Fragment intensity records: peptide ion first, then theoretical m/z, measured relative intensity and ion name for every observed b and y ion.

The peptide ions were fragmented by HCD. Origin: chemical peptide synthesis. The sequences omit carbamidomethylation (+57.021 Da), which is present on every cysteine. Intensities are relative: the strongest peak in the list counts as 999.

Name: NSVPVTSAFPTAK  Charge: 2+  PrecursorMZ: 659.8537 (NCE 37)
416.250: 999 y4;
1018.557: 685 y10;
202.082: 524 b2;
301.151: 499 b3;
822.436: 438 y8;
563.319: 303 y5;
721.388: 158 y7;
218.150: 113 y2;
921.504: 107 y9;
634.356: 106 y6;
147.113: 93 y1;
319.198: 61 y3;
509.782: 57 y10++;
1117.625: 15 y11

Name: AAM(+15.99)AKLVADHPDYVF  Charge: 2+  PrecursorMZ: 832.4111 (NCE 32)
618.806: 999 b12++;
700.337: 612 b13++;
290.117: 595 b3;
640.298: 327 y5;
1024.524: 321 b10;
361.154: 278 b4;
749.872: 266 b14++;
1175.573: 255 y10;
602.333: 226 b6;
1062.489: 204 y9;
512.766: 178 b10++;
963.421: 163 y8;
887.466: 143 b9;
701.401: 137 b7;
143.081: 130 b2;
777.357: 107 y6;
1303.668: 100 y11;
489.249: 90 b5;
1374.705: 71 y12;
265.155: 70 y2;
761.374: 63 y13++;
892.384: 54 y7;
772.439: 51 b8;
166.086: 46 y1;
428.218: 24 y3;
561.292: 24 b11++;
652.338: 19 y11++;
796.893: 15 y14++;
1236.604: 15 b12

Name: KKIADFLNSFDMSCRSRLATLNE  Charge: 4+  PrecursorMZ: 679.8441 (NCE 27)
950.936: 999 y16++;
148.060: 858 y1;
893.914: 579 y15++;
129.102: 493 b2++;
850.398: 367 y14++;
776.864: 358 y13++;
857.105: 323 b22+++;
703.414: 313 b6;
408.753: 231 b7++;
819.091: 222 b21+++;
719.350: 215 y12++;
816.498: 162 b7;
262.103: 134 y2;
556.345: 129 b5;
1007.478: 112 y17++;
352.211: 86 b6++;
257.197: 79 b2;
863.425: 79 y22+++;
465.774: 72 b8++

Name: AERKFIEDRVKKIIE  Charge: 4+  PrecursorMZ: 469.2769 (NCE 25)
576.349: 999 b14+++;
148.060: 429 y1;
538.654: 326 b13+++;
565.332: 287 y9++;
621.874: 262 y10++;
463.942: 184 y11+++;
601.688: 163 y14+++;
316.679: 159 b5++;
485.283: 123 b4;
558.674: 108 y13+++;
261.145: 94 y2;
500.811: 93 y8++;
373.221: 90 b6++;
695.409: 88 y11++;
500.960: 76 b12+++;
443.298: 57 y7++;
807.478: 52 b13++;
495.256: 49 b8++;
437.743: 38 b7++;
414.919: 37 y10+++;
632.352: 31 b5;
201.087: 28 b2;
750.936: 27 b12++;
686.888: 25 b11++;
382.540: 25 b9+++;
243.145: 24 b4++

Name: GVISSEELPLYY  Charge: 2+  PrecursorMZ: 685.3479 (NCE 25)
555.281: 999 y4;
345.145: 886 y2;
182.081: 814 y1;
1025.551: 696 b10;
815.415: 592 b8;
1188.615: 329 b11;
702.330: 320 b7;
912.467: 272 b9;
668.365: 167 y5;
797.408: 165 y6;
270.181: 163 b3;
357.213: 101 b4;
157.097: 73 b2;
573.288: 51 b6;
1100.515: 39 y9;
926.451: 30 y7;
458.229: 28 y3;
1013.483: 26 y8;
444.245: 21 b5

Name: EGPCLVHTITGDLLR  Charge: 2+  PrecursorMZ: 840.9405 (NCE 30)
1025.574: 999 y9;
888.515: 489 y8;
1124.642: 463 y10;
747.909: 314 y13++;
776.419: 273 y14++;
401.287: 269 y3;
787.467: 231 y7;
674.383: 213 y6;
793.366: 161 b7;
175.119: 160 y1;
656.307: 151 b6;
557.239: 98 b5;
573.336: 86 y5;
1280.594: 73 b12;
513.291: 73 y9++;
1237.726: 69 y11;
444.155: 63 b4;
894.414: 62 b8;
1397.757: 31 y12;
562.825: 24 y10++;
619.367: 23 y11++

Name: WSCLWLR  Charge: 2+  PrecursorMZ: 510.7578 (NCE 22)
747.397: 999 y5;
834.429: 831 y6;
288.203: 427 y2;
474.282: 424 y3;
274.119: 405 b2;
587.366: 311 y4;
175.119: 292 y1;
374.202: 107 y5++;
434.149: 94 b3;
547.233: 82 b4;
846.397: 31 b6;
417.718: 31 y6++;
733.313: 15 b5

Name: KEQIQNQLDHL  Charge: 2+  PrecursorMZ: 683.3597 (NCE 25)
617.812: 999 b10++;
1097.559: 537 b9;
269.161: 454 y2;
384.188: 252 y3;
980.516: 242 y8;
867.432: 239 y7;
1108.575: 230 y9;
739.373: 196 y6;
1237.617: 159 y10;
499.287: 152 b4;
386.203: 147 b3;
982.532: 123 b8;
869.448: 119 b7;
497.272: 93 y4;
258.145: 93 b2;
625.330: 66 y5;
619.312: 63 y10++

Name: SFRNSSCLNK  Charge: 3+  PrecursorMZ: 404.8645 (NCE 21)
534.270: 999 y4;
489.743: 983 y8++;
563.277: 503 y9++;
374.240: 448 y3;
621.302: 284 y5;
505.252: 243 b4;
261.156: 229 y2;
679.316: 153 b6;
592.284: 152 b5;
267.639: 145 y4++;
296.646: 140 b5++;
340.162: 121 b6++;
147.113: 107 y1;
235.108: 85 b2;
253.130: 64 b4++;
354.671: 64 y6++;
311.155: 63 y5++;
839.346: 58 b7;
420.177: 41 b7++;
391.209: 39 b3;
708.334: 26 y6;
533.740: 18 b9++;
476.719: 16 b8++;
196.108: 15 b3++;
187.624: 14 y3++;
952.431: 12 b8;
131.081: 8 y2++

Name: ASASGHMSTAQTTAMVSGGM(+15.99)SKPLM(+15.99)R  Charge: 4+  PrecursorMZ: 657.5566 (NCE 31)
663.322: 999 y12++;
548.268: 963 y10++;
698.841: 909 y13++;
597.802: 857 y11++;
532.291: 543 y4;
749.365: 514 y14++;
901.383: 440 b10;
799.889: 439 y15++;
515.225: 321 b11++;
504.752: 293 y9++;
175.119: 228 y1;
1029.442: 227 b11;
159.076: 221 b2;
830.346: 201 b9;
642.266: 179 b7;
1095.529: 170 y10;
511.226: 137 b6;
747.418: 112 y6;
863.918: 90 y16++;
230.114: 89 b3;
1008.497: 84 y9;
374.213: 82 y6++;
823.717: 73 y24+++;
729.298: 72 b8;
800.038: 68 y23+++;
660.386: 58 y5;
1194.597: 55 y11;
415.677: 44 b9++;
451.195: 41 b10++;
317.146: 39 b4

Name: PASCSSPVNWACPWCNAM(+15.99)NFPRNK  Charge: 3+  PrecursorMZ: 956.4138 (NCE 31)
775.853: 999 y12++;
514.310: 714 y4;
1550.699: 710 y12;
1139.509: 682 y18++;
169.097: 645 b2;
1107.536: 596 y9;
900.388: 588 b9;
1267.567: 396 y10;
855.869: 358 y13++;
786.345: 315 b8;
256.129: 313 b3;
661.378: 284 y5;
590.224: 284 b6;
1350.072: 280 y22++;
1317.535: 251 b12;
1183.025: 249 y19++;
1226.541: 240 y20++;
416.160: 229 b4;
1710.730: 215 y13;
891.387: 209 y14++;
1041.448: 202 y16++;
1086.467: 196 b10;
775.421: 184 y6;
984.427: 180 y15++;
993.493: 175 y8;
922.456: 174 y7;
1385.591: 157 y23++;
1157.504: 148 b11;
503.192: 112 b5;
1306.556: 99 y21++;
147.113: 97 y1;
727.327: 96 y11++;
1453.646: 96 y11;
1781.767: 84 y14;
687.277: 83 b7;
634.287: 80 y10++;
261.156: 66 y2;
417.257: 40 y3